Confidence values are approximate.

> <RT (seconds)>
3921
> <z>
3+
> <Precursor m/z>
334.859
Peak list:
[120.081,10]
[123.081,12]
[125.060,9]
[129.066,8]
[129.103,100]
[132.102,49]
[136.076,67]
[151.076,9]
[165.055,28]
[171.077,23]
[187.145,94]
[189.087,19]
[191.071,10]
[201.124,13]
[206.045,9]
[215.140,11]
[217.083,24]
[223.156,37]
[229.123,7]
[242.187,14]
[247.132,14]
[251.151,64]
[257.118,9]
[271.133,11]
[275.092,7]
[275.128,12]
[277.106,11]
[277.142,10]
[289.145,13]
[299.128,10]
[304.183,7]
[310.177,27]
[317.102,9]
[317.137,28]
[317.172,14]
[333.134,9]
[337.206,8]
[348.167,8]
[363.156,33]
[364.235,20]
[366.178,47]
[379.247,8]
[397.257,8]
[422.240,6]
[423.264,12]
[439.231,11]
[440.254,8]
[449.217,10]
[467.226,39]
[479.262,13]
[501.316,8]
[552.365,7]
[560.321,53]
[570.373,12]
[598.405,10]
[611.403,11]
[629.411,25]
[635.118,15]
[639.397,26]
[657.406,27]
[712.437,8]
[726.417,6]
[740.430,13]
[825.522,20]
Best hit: ITDIHIKY (99%)
Modifications: none
Elemental formula: C47H75N11O13
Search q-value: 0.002
Taxon: Homo sapiens
Measured neutral mass: 1001.555 Da
Explained peaks:
- 136.076: imm(Y)
- 187.145: a2
- 215.140: b2
- 310.177: y2
- 337.206: y5++
- 364.235: int IHI
- 366.178: int DIH
- 379.247: int HIK
- 423.264: y3
- 467.226: int TDIH
- 479.262: int DIHI
- 560.321: y4

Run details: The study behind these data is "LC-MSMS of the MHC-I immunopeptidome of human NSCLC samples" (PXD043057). Species of origin: Homo sapiens. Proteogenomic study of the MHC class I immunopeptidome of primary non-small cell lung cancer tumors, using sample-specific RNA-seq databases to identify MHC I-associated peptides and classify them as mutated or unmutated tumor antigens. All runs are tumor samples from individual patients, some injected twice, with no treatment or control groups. Conditions of this sample: material: lung tumor tissue; clinical group: non-small cell lung carcinoma; extract: MHC class I immunoprecipitation (W6/32), eluted peptides. The samples were not digested with a protease. The mass spectrometer used for acquisition was orbitrap.